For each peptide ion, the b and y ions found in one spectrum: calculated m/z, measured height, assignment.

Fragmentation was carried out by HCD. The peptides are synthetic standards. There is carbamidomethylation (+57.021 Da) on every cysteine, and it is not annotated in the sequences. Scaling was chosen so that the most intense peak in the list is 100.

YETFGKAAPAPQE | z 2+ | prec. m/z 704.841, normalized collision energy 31
148.060, 17 = y1;
276.119, 8 = y2;
293.113, 30 = b2;
373.172, 100 = y3;
394.161, 8 = b3;
541.262, 22 = y5;
567.285, 3 = b11++;
612.299, 4 = y6;
631.314, 3 = b12++;
797.383, 8 = b7;
811.431, 4 = y8;
868.420, 33 = b8;
1015.521, 7 = y10;
1036.510, 35 = b10;
1116.568, 20 = y11

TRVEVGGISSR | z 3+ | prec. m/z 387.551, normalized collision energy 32
175.119, 44 = y1;
231.637, 3 = y4++;
243.637, 3 = b4++;
258.156, 12 = b2;
262.151, 11 = y2;
321.682, 1 = b6++;
349.183, 100 = y3;
350.193, 13 = b7++;
357.224, 9 = b3;
462.267, 13 = y4;
486.267, 73 = b4;
519.289, 20 = y5;
576.310, 41 = y6;
585.336, 11 = b5;
642.357, 8 = b6;
675.378, 3 = y7;
699.378, 37 = b7

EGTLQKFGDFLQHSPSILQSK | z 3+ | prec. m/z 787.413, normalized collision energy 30
147.113, 18 = y1;
187.071, 4 = b2;
234.145, 38 = y2;
288.119, 31 = b3;
329.182, 3 = b6++;
362.203, 20 = y3;
401.203, 8 = b4;
475.287, 16 = y4;
498.777, 35 = y9++;
529.262, 11 = b5;
562.275, 3 = b10++;
562.807, 3 = y10++;
588.372, 4 = y5;
619.349, 4 = y11++;
657.357, 3 = b6;
675.404, 4 = y6;
692.883, 20 = y12++;
751.375, 19 = b13++;
772.456, 100 = y7;
778.907, 14 = y14++;
794.891, 27 = b14++;
804.425, 10 = b7;
843.418, 8 = b15++;
852.441, 36 = y15++;
859.488, 74 = y8;
861.446, 3 = b8;
886.934, 6 = b16++;
916.489, 33 = y16++;
943.476, 13 = b17++;
976.473, 17 = b9;
980.518, 17 = y17++;
996.547, 46 = y9;
1000.018, 13 = b18++;
1037.060, 4 = y18++;
1064.047, 4 = b19++;
1107.563, 14 = b20++;
1123.542, 11 = b10;
1236.626, 11 = b11;
1364.684, 17 = b12

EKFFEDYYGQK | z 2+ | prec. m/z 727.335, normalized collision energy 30
147.113, 24 = y1;
258.145, 24 = b2;
275.171, 7 = y2;
332.193, 36 = y3;
405.213, 43 = b3;
495.256, 29 = y4;
552.282, 7 = b4;
598.767, 5 = y9++;
658.320, 34 = y5;
662.814, 25 = y10++;
773.346, 41 = y6;
902.389, 52 = y7;
959.415, 4 = b7;
1049.457, 88 = y8;
1179.499, 7 = b9;
1196.526, 100 = y9;
1307.558, 4 = b10

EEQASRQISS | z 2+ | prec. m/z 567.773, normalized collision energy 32
106.050, 20 = y1;
193.082, 52 = y2;
259.092, 17 = b2;
387.151, 14 = b3;
415.194, 6 = b7++;
515.252, 5 = b9++;
590.326, 15 = y5;
677.358, 76 = y6;
701.321, 13 = b6;
748.395, 100 = y7;
829.380, 40 = b7;
876.453, 67 = y8;
942.464, 32 = b8

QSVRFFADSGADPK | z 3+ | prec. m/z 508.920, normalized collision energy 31
147.113, 14 = y1;
216.098, 3 = b2;
244.166, 100 = y2;
487.251, 6 = y5;
574.283, 10 = y6;
618.336, 2 = b5;
655.330, 1 = y12++;
689.310, 9 = y7;
698.846, 3 = y13++;
760.347, 6 = y8;
765.404, 3 = b6;
836.441, 3 = b7;
951.468, 4 = b8

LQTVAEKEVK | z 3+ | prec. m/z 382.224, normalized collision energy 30
147.113, 39 = y1;
242.150, 13 = b2;
246.181, 30 = y2;
343.198, 6 = b3;
352.203, 19 = y6++;
375.224, 11 = y3;
401.737, 17 = y7++;
452.261, 16 = y8++;
503.319, 25 = y4;
516.290, 3 = y9++;
632.361, 23 = y5;
703.398, 100 = y6;
802.467, 21 = y7;
903.515, 5 = y8